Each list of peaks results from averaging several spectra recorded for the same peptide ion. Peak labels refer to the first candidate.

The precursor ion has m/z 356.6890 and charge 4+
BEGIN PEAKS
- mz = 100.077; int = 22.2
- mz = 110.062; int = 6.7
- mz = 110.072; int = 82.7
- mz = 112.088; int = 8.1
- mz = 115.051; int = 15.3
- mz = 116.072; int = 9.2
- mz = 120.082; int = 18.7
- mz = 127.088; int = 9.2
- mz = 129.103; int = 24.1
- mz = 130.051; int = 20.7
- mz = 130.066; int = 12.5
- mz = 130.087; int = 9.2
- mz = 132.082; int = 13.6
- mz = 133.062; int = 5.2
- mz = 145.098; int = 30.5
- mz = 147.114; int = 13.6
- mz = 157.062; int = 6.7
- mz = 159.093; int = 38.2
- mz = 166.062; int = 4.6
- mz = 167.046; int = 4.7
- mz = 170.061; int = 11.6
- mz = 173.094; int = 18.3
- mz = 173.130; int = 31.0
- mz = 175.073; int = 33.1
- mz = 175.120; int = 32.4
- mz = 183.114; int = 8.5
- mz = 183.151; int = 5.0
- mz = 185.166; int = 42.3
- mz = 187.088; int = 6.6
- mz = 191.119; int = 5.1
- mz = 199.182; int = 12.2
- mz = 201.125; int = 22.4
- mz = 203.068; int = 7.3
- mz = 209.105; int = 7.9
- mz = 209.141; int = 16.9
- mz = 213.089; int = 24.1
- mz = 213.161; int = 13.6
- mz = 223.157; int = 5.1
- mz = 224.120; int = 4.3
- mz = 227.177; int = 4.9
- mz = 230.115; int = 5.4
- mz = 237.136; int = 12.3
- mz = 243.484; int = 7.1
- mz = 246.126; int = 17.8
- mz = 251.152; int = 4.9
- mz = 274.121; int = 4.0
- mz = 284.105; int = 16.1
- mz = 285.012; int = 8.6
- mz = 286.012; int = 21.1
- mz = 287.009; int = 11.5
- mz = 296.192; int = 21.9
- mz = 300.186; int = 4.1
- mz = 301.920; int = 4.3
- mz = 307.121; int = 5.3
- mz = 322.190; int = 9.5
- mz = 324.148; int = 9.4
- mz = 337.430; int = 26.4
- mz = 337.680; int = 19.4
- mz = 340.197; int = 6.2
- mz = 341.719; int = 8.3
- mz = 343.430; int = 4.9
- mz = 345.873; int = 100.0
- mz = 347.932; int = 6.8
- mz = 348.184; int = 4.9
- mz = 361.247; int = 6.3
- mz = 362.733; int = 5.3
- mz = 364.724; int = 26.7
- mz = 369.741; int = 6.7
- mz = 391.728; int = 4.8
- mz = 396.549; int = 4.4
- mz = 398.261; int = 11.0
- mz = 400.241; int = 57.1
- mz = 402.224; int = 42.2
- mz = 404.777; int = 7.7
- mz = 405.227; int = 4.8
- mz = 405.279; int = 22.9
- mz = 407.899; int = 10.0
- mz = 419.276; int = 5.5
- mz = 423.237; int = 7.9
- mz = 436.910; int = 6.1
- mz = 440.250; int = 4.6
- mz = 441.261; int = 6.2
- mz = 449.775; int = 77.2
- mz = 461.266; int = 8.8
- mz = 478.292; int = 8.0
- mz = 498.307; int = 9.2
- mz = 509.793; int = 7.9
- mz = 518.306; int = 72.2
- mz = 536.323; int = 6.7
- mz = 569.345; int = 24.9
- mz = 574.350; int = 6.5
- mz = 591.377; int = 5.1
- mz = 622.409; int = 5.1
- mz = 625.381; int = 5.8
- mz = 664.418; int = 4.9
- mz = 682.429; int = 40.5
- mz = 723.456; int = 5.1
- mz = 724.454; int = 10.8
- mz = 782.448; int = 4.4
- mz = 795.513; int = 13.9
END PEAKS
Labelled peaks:
110.072: immonium H
112.088: immonium R-NH3
120.082: immonium F
159.093: immonium W
175.073: a2+
175.120: y1+
203.068: b2+
209.105: int. AH
209.141: int. HV-CO
223.157: int. HI-CO
237.136: int. HV
243.484: y5+++
246.126: int. SW-CO
251.152: int. HI
274.121: int. SW
296.192: y4++
300.186: y7+++
322.190: int. AHI
324.148: int. WH
345.873: y8+++
364.724: y5++
391.728: y6-NH3++
400.241: y6++
407.899: y9+++
436.910: y10+++
441.261: y7-NH3++
449.775: y7++
461.266: y3-NH3+
478.292: y3+
509.793: y8-NH3++
518.306: y8++
574.350: y4-NH3+
591.377: y4+
782.448: y6-NH3+
Rank 1: DSWHVAHIFRR
Probability correct: 99%
Other possibilities: none found
Mods: none
Theoretical neutral mass: 1422.7269 Da
Source protein: Uncharacterized oxidoreductase YhhX (yhhX, P46853)

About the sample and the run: The biological material was derived from Escherichia coli. Fragmentation = HCD.